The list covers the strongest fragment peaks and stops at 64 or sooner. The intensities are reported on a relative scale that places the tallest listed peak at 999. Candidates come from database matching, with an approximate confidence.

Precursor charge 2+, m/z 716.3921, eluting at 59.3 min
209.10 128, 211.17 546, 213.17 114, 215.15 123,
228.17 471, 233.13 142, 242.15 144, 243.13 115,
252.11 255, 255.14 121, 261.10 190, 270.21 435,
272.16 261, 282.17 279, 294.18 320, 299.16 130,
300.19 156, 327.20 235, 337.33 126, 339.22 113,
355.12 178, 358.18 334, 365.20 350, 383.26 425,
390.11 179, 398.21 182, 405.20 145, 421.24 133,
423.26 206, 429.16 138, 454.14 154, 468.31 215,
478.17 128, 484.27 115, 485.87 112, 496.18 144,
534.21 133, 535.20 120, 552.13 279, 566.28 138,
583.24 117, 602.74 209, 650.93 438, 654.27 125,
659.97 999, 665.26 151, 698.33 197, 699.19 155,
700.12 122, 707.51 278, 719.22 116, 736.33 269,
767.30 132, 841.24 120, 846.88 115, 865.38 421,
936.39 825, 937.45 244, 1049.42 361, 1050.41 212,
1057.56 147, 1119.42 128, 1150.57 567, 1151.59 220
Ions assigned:
294.18: y2
423.26: y3
552.13: y4
665.26: y5
736.33: y6
865.38: y7
936.39: y8
1049.42: y9
1150.57: y10
659.97: y12++
211.17: b2
282.17: b3
383.26: b4
496.18: b5
767.30: b8
405.20: y3-H2O
534.21: y4-H2O
365.20: b4-H2O
478.17: b5-H2O
355.12: a4
468.31: a5
707.51: parent-H2O++
937.45: y8 isotope
1050.41: y9 isotope
1151.59: y10 isotope
Suggested sequence: LPATLAEALEEFK, probability 0.99
Mods: none
Formula: C66H106N14O21
Calculated monoisotopic mass: 1430.7657 Da
Intensity explained: 54%
Cleavages seen: 11 of 12
Species: Bacillus subtilis
Specificity: one end was not made by the enzyme
Residues the ladder does not order: F12-K13

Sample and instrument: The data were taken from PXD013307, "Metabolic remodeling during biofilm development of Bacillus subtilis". Organism: Bacillus subtilis subsp. subtilis NCIB 3610 = ATCC 6051 = DSM 10. Recorded for this sample: strain: NCIB 3610; material: pellicle biofilm cells; time: 28 h. Proteins were subjected to digestion with trypsin. Peptide fragmentation: HCD. Fragment masses are of low resolution, good to about 0.5 m/z.